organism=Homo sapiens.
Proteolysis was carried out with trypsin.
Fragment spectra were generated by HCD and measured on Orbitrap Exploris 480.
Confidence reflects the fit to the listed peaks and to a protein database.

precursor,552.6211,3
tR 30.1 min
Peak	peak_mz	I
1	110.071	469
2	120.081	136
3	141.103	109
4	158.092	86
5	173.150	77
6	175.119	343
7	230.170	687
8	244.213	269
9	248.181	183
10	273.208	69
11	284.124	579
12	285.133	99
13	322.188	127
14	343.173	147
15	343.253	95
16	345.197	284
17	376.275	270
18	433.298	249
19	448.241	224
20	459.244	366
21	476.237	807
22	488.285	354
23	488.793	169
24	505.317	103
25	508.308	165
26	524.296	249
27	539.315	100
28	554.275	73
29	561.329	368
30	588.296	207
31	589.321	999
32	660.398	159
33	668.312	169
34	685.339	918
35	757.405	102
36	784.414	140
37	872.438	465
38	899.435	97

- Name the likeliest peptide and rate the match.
  (tmt)-DMIPADVPEHFR (confidence 0.99)

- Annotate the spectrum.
  y1 175.12; y2 322.19; y3 459.24; y4 588.30; y5 685.34; y5++ 343.17; y6 784.41; y7 899.44; b1 345.20; b2 476.24; b3 589.32; b5 757.41; b6 872.44; y1-NH3 158.09; y5-NH3 668.31; a2 448.24; a3 561.33; internal-PAD 284.12; internal-HF 285.13; imm. H 110.07; imm. F 120.08; tag ion 230.17

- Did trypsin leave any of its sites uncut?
  Missed sites: 0.

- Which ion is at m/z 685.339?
  Ion: y5. m/z: 685.339. Corresponds to the last 5 residues (PEHFR), charge 1+.